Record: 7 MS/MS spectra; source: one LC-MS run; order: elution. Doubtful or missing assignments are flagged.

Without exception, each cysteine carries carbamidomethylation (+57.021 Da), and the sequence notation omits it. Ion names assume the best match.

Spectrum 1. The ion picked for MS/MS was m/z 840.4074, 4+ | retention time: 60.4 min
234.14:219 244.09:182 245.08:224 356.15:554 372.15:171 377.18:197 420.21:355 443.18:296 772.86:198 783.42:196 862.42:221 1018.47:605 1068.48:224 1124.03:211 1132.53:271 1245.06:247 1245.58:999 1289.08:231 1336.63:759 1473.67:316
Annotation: [(234.14, "y2"), (420.21, "y4"), (862.42, "y8"), (1336.63, "y13"), (1473.67, "y14"), (772.86, "y15^2+"), (1018.47, "y19^2+"), (1132.53, "y21^2+"), (1245.58, "y23^2+"), (1289.08, "y24^2+"), (1124.03, "y21-NH3^2+"), (244.09, "internal NE"), (372.15, "internal NEAG"), (377.18, "internal VNY"), (443.18, "internal SPEE")]
Peptide: LAINEAGISPEEVNYVN(+0.98)AHGTSTQANEKGESK
Est. probability: 0.45
Other possibilities: LAINEAGISPEEVN(+0.98)YVNAHGTSTQANEKGESK, 0.40
The doubt is over which residue is modified.
Neutral mass: 3357.600 Da

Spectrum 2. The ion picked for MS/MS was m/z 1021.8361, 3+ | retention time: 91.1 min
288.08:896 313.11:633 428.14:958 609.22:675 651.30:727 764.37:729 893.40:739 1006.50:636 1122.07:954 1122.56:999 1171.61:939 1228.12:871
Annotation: [(651.30, "y6"), (764.37, "y7"), (1006.50, "y9"), (1122.07, "y20^2+"), (1171.61, "y21^2+"), (1228.12, "y22^2+"), (288.08, "b3"), (609.22, "b6"), (428.14, "b5-H2O")]
Peptide: DGDSAYLVTN(+0.98)NHVVKDAEKLEIMMANGK
Est. probability: 0.40
Other possibilities: DGDSAYLVTNN(+0.98)HVVKDAEKLEIMMANGK, 0.40; DGDSAYLVTNNHVVKDAEKLEIMMANGK picked at isotope +1, 0.10
The 1 Da shift has two readings: isotope or deamidation.
Neutral mass: 3062.486 Da

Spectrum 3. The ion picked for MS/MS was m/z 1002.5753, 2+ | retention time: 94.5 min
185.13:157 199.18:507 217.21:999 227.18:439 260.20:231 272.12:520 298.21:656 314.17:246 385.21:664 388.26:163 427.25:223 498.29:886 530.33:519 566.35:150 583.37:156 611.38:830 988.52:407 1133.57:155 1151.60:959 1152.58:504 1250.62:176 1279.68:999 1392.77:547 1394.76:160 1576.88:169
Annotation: [(260.20, "y2"), (388.26, "y3"), (530.33, "y5"), (1151.60, "y10"), (1279.68, "y11"), (1392.77, "y12"), (227.18, "b2"), (298.21, "b3"), (427.25, "b4"), (498.29, "b5"), (611.38, "b6"), (199.18, "a2"), (185.13, "internal IA"), (272.12, "internal AEA"), (314.17, "internal IAE"), (385.21, "internal IAEA")]
Peptide: LIAEALLKYETLDAAQIK picked at isotope +1
Est. probability: 0.99
Other possibilities: nothing close
PTMs: none
Elemental formula: C92H155N21O28
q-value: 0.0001
Neutral mass: 2003.136 Da (M+1 peak)

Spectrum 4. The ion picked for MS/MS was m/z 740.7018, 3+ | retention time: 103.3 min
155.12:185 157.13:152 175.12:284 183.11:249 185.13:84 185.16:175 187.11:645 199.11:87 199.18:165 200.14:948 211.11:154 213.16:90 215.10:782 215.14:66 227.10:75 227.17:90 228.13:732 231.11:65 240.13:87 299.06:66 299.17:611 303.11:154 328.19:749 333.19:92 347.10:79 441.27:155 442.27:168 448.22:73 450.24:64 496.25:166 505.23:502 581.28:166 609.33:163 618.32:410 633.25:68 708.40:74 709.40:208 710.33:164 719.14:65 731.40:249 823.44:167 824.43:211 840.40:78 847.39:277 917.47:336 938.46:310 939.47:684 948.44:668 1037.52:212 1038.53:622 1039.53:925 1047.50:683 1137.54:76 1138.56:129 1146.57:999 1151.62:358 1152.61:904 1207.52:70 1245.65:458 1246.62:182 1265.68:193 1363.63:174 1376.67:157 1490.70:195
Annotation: [(175.12, "y1"), (450.24, "y4"), (581.28, "y5"), (710.33, "y6"), (847.39, "y7"), (948.44, "y8"), (1047.50, "y9"), (1146.57, "y10"), (1245.65, "y11"), (1376.67, "y12"), (1490.70, "y13"), (228.13, "b2"), (299.17, "b3"), (211.11, "b2-NH3"), (200.14, "a2"), (303.11, "internal GMN")]
Peptide: NLALEGMNMVVVTHEMGFAR picked at isotope +1
Est. probability: 0.98
Other possibilities: nothing close
PTMs: none
Elemental formula: C95H155N27O28S3
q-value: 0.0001
Neutral mass: 2219.084 Da (M+1 peak)

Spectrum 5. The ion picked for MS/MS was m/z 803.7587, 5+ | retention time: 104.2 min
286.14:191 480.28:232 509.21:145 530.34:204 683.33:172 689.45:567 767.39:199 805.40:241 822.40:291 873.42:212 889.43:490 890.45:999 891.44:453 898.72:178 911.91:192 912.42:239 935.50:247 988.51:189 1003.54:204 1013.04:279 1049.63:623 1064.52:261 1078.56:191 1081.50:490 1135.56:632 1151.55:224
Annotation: [(530.34, "y4"), (890.45, "y7"), (1003.54, "y8"), (1081.50, "y18^2+"), (898.72, "y23^3+"), (509.21, "b5"), (822.40, "b8"), (935.50, "b9"), (1064.52, "b10"), (1135.56, "b11"), (873.42, "y7-NH3"), (805.40, "b8-NH3")]
Peptide: AANDHLSILEAWSDNDTPYLHDDGDN(+0.98)MINMDNKLR
Est. probability: 0.35
Other possibilities: nothing close
Neutral mass: 4013.757 Da

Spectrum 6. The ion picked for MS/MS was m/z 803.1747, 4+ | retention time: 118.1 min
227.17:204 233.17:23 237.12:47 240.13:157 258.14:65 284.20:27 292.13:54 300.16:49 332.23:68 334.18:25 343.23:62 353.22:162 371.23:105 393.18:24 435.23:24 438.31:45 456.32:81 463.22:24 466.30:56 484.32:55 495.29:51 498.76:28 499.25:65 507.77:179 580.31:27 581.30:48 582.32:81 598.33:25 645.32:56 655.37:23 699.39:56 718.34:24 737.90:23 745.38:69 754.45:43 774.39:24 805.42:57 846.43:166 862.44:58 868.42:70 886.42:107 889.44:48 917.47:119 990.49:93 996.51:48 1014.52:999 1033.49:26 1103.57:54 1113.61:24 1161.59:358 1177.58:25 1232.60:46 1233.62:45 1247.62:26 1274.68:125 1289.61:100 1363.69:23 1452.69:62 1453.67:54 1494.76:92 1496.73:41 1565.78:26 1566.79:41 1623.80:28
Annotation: none made
Peptide: no reliable match
Neutral mass: 3208.670 Da

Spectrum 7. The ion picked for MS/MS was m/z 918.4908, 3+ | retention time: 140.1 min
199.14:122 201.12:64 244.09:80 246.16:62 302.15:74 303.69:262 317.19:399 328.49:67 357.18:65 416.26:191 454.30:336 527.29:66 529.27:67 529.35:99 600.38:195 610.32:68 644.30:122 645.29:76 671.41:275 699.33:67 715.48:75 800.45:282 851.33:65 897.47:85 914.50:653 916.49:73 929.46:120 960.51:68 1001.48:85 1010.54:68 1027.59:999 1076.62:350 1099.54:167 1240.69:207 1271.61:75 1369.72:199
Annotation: [(246.16, "y2"), (317.19, "y3"), (416.26, "y4"), (529.35, "y5"), (600.38, "y6"), (671.41, "y7"), (800.45, "y8"), (914.50, "y9"), (1027.59, "y10"), (1240.69, "y12"), (1369.72, "y13"), (199.14, "b2"), (527.29, "b5"), (929.46, "b9"), (1271.61, "b13"), (897.47, "y9-NH3"), (610.32, "b6-H2O"), (1010.54, "b10-H2O"), (244.09, "internal EN"), (302.15, "internal PGF"), (357.18, "internal LEN")]
Peptide: VVAQQ(+0.98)TPGFVGADLENVLNEAALVAAR
Est. probability: 0.55
Other possibilities: VVAQ(+0.98)QTPGFVGADLENVLNEAALVAAR, 0.40
The doubt is over which residue is modified.
Neutral mass: 2752.451 Da

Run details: Derived from Streptococcus mutans serotype C. Proteins were proteolysed with trypsin. What were the spectra measured on? Q Exactive HF.